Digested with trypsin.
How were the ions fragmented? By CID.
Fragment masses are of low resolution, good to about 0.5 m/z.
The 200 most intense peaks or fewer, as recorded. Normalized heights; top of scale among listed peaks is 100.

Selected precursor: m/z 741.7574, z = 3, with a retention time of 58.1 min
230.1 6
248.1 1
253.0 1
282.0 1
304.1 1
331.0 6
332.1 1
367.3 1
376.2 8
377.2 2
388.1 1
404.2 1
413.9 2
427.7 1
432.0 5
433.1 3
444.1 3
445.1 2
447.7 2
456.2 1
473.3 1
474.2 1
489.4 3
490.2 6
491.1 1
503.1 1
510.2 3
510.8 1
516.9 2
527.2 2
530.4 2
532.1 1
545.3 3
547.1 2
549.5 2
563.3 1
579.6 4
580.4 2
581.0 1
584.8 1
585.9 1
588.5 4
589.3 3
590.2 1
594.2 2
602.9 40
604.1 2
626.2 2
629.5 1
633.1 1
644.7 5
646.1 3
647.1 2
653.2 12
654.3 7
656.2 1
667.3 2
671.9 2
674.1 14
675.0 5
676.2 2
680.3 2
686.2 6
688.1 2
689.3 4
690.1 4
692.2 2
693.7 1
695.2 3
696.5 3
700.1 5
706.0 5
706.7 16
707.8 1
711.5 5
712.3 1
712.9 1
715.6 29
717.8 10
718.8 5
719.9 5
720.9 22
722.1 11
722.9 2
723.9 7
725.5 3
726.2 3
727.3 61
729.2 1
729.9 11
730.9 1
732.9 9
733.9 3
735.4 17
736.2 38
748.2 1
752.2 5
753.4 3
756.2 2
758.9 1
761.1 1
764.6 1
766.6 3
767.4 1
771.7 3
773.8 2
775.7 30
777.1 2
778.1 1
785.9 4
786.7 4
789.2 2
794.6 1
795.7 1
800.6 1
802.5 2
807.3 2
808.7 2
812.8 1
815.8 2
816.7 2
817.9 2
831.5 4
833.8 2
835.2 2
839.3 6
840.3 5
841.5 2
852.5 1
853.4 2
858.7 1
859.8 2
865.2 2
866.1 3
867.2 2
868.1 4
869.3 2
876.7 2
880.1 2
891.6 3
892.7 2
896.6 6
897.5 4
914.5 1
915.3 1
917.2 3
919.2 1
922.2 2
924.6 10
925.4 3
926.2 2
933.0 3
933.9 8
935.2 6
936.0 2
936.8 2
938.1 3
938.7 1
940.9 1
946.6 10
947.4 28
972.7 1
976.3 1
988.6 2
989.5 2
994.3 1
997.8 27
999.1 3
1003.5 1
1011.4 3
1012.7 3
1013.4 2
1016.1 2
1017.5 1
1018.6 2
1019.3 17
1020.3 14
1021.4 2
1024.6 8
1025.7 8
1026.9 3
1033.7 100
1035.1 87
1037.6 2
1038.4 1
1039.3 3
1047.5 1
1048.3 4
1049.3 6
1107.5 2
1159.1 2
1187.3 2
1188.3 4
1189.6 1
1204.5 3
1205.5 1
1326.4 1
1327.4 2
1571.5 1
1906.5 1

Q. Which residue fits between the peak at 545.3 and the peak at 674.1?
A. Observed 128.8, residue mass 129.0, matched to glutamate (E).

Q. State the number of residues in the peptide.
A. The peptide is 15 residues long.

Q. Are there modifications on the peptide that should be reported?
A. Reportable modification: yes; a TMT 6/10/11-plex tag on the N-terminus, carbamidomethylation on C5 and a TMT 6/10/11-plex tag on K15.

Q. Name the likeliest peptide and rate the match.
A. {"[TMT6plex]-TTLEC[Carbamidomethyl]TLRPGLVYNK[TMT6plex]": "99%"}

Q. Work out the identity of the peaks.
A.
b11-H2O^2: 727.3
b8^2: 602.9
b11^2: 736.2
y11^2: 775.7
y14^2: 947.4
y7: 1019.3
y4-NH3: 735.4
y7 M+1: 1020.3
b4: 674.1
y3: 653.2
b14^2: 924.6
y1: 376.2
y2: 490.2
y13^2: 896.6
b1: 331.0
b6: 935.2
y4: 752.2
b2: 432.0
b4 M+1: 675.0
b12^2: 785.9
b7: 1048.3
b3: 545.3
y7^2: 510.2
b8: 1204.5
y4 M+1: 753.4
y5: 865.2
y1 M+1: 377.2
b8 M+1: 1205.5
y2 M+1: 491.1